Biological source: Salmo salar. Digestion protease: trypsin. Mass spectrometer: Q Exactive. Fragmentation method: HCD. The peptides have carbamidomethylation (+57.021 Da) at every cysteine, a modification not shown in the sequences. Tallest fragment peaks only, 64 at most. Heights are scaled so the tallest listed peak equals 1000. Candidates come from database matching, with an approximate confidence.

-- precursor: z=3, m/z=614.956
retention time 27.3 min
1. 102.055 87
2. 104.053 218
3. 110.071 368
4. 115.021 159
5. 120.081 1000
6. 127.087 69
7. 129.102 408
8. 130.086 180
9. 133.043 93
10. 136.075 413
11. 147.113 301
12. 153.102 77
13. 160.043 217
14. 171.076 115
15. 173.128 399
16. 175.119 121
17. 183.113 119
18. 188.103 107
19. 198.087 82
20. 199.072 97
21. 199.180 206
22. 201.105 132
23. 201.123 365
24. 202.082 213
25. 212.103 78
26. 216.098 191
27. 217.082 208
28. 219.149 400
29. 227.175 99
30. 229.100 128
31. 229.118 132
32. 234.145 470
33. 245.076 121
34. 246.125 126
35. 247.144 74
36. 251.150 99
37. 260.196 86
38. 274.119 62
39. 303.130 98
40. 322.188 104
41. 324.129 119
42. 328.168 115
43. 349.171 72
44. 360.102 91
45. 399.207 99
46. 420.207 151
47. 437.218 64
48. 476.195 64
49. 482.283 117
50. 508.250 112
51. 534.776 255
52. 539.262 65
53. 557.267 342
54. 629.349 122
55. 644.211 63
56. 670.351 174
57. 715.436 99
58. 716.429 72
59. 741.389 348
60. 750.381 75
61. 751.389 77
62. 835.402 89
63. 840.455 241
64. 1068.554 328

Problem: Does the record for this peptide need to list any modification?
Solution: No modifications to list.

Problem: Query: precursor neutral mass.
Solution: The neutral mass is 1841.846 Da, from (m/z − 1.00728) × 3.

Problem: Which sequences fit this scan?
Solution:
* ISNTDEDPMVAIHADSK, secure

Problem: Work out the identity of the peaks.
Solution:
102.055,imm. E
104.053,imm. M
110.071,imm. H
129.102,y1-18
130.086,y1-17
147.113,y1
173.128,a2
183.113,b2-18
201.123,b2
234.145,y2
303.130,int(SNT)
322.188,int(AIH)
324.129,int(HAD)
328.168,int(PMV)
349.171,y3
360.102,int(DED)
399.207,int(PMVA)
420.207,y4
534.776,y10^2
539.262,y5-18
557.267,y5
670.351,y6
741.389,y7
840.455,y8
1068.554,y10

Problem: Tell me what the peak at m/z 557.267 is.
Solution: m/z 557.267: y5, the last 5 residues (HADSK), charge 1+.

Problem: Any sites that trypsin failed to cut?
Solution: There are none.